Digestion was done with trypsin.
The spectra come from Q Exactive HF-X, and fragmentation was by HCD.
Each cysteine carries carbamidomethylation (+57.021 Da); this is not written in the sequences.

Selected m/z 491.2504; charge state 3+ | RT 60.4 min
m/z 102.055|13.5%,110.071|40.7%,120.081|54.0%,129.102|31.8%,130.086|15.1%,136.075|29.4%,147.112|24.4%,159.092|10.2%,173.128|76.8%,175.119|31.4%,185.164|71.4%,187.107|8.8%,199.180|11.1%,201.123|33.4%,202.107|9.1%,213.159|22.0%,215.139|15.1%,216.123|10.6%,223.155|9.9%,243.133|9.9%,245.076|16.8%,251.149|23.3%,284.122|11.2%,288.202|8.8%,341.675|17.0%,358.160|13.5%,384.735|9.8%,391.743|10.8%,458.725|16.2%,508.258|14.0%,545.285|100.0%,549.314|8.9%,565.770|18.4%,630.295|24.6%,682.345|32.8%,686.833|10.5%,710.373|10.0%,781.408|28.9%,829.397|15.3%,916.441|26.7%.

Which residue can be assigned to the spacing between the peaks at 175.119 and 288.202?
A residue mass of 113.084, that of leucine or isoleucine (L/I), matches the observed gap of 113.083.

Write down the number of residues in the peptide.
Peptide length = 12 residues.

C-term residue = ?
R (arginine).

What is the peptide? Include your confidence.
1. VLEDVSFHPCLR, 99%

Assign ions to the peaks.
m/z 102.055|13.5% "imm E",110.071|40.7% "imm H",120.081|54.0% "imm F",129.102|31.8% "n/a",130.086|15.1% "n/a",136.075|29.4% "n/a",147.112|24.4% "n/a",159.092|10.2% "n/a",173.128|76.8% "n/a",175.119|31.4% "y1",185.164|71.4% "a2",187.107|8.8% "internal VS",199.180|11.1% "n/a",201.123|33.4% "n/a",202.107|9.1% "n/a",213.159|22.0% "b2",215.139|15.1% "internal LE-CO",216.123|10.6% "n/a",223.155|9.9% "n/a",243.133|9.9% "internal LE",245.076|16.8% "internal ED",251.149|23.3% "n/a",284.122|11.2% "n/a",288.202|8.8% "y2",341.675|17.0% "y5++",358.160|13.5% "internal LED",384.735|9.8% "n/a",391.743|10.8% "n/a",458.725|16.2% "y7++",508.258|14.0% "y8++",545.285|100.0% "y4",549.314|8.9% "n/a",565.770|18.4% "y9++",630.295|24.6% "y10++",682.345|32.8% "y5",686.833|10.5% "y11++",710.373|10.0% "n/a",781.408|28.9% "n/a",829.397|15.3% "n/a",916.441|26.7% "y7".

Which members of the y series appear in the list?
y1, y2, y4, y5, y7, y8, y9, y10 and y11.

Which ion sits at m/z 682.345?
m/z 682.345 is identified as y5, representing the last 5 residues (HPCLR), charge 1+.